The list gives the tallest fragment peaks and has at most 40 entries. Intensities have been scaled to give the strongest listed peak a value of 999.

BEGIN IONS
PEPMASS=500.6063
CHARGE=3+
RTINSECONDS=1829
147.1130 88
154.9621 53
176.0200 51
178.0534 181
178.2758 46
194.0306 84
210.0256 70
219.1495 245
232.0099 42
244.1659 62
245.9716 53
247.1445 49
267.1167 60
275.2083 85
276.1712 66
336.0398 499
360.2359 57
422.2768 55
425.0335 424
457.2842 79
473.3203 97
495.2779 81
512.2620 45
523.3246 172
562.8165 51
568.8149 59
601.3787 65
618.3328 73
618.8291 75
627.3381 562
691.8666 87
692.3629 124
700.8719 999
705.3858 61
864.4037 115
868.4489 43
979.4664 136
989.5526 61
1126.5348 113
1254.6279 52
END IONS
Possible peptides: {"VFERMNSLTFKK": "99%"}
Error: +0.3 ppm | Share of listed intensity explained: 53% | Bond coverage: 8 of 11 | Observed mass: 1498.797 Da
Interpreted peaks:
147.1130 → y1
275.2083 → y2
422.2768 → y3
523.3246 → y4
562.8165 → y9²⁺
627.3381 → y10²⁺
700.8719 → y11²⁺
247.1445 → b2
864.4037 → b7
618.3328 → y10-H2O²⁺
618.8291 → y10-NH3²⁺
691.8666 → y11-H2O²⁺
692.3629 → y11-NH3²⁺
219.1495 → a2
276.1712 → int. FK

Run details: The study covers Homo sapiens and Mus musculus. Sample details: genotype: JMJD5 wild type. Protein digestion was performed with trypsin. Spectra were acquired by HCD fragmentation; the instrument was Orbitrap Fusion Lumos.